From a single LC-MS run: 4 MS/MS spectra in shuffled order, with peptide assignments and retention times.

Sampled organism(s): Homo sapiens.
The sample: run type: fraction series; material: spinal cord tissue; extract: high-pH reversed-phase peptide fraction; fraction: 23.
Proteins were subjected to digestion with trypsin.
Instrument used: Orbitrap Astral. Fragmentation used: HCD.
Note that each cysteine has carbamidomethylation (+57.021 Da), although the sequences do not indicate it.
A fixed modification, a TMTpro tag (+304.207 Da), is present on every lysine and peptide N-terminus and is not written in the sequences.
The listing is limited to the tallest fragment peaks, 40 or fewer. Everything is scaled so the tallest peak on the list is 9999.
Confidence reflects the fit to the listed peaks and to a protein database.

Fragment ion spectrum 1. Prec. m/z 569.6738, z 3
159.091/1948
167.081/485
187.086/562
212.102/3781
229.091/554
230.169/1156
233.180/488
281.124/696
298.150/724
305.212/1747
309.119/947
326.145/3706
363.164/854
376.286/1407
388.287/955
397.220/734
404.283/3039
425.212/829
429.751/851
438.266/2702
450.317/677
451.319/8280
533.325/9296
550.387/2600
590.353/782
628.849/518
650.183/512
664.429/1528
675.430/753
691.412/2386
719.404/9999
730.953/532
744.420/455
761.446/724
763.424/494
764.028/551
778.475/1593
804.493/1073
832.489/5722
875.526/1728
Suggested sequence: VEWIPNNVK, 99%
Peak assignments: 451.319 y1 | 550.387 y2 | 664.429 y3 | 778.475 y4 | 875.526 y5 | 438.266 y5(2+) | 404.283 b1 | 533.325 b2 | 719.404 b3 | 832.489 b4 | 761.446 y4-NH3 | 429.751 y5-NH3(2+) | 376.286 a1 | 691.412 a3 | 804.493 a4 | 212.102 internal PN | 229.091 internal NN | 326.145 internal PNN | 397.220 internal WIP | 425.212 internal PNNV | 159.091 Imm-W | 305.212 whole tag
Recorded at 8.8 min

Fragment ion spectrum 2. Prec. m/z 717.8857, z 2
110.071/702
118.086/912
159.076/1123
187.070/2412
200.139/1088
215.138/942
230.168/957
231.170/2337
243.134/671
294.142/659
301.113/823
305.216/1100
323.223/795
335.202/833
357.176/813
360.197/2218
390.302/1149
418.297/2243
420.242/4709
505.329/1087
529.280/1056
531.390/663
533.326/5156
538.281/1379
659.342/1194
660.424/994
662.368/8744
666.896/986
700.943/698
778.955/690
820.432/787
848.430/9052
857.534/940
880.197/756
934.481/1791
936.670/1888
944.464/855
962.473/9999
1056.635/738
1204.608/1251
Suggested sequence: DLEGENIEIV, 99%
Peak assignments: 118.086 y1 | 231.170 y2 | 420.242 b1 | 533.326 b2 | 662.368 b3 | 848.430 b5 | 962.473 b6 | 1204.608 b8 | 944.464 b6-H2O | 505.329 a2 | 820.432 a5 | 934.481 a6 | 159.076 internal EG-CO | 187.070 internal EG | 215.138 internal LE-CO | 243.134 internal LE | 301.113 internal GEN | 357.176 internal ENI | 305.216 whole tag
Recorded at 10.9 min

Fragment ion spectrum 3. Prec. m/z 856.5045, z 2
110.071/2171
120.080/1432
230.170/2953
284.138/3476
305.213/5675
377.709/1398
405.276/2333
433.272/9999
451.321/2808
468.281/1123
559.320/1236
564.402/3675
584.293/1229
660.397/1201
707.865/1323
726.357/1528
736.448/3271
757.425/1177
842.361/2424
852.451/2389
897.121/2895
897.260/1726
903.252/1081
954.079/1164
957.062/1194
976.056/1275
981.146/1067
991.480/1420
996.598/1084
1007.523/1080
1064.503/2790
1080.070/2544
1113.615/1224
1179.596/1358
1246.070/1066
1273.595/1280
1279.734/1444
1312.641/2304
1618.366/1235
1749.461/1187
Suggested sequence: QPWFLGDKI, 98%
Peak assignments: 564.402 y2 | 736.448 y4 | 996.598 y6 | 1279.734 y8 | 433.272 b1 | 405.276 a1 | 120.080 Imm-F | 305.213 whole tag
Recorded at 12.5 min

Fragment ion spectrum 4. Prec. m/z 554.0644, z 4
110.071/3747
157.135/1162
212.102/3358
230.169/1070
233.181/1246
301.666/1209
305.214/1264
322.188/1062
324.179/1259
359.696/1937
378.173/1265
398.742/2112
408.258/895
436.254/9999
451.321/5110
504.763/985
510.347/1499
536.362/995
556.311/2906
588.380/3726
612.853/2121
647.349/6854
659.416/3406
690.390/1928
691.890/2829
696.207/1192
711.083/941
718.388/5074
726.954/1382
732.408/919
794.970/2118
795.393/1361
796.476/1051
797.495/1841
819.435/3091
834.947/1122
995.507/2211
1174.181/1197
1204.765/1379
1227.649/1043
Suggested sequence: MPNALSALSDLHAHK, 99%
Peak assignments: 451.321 y1 | 588.380 y2 | 659.416 y3 | 796.476 y4 | 398.742 y4(2+) | 556.311 y7(2+) | 612.853 y8(2+) | 691.890 y10(2+) | 436.254 b1 | 647.349 b3 | 718.388 b4 | 408.258 a1 | 690.390 a4 | 212.102 internal PN | 322.188 internal LHA | 110.071 Imm-H | 305.214 whole tag
Recorded at 8.6 min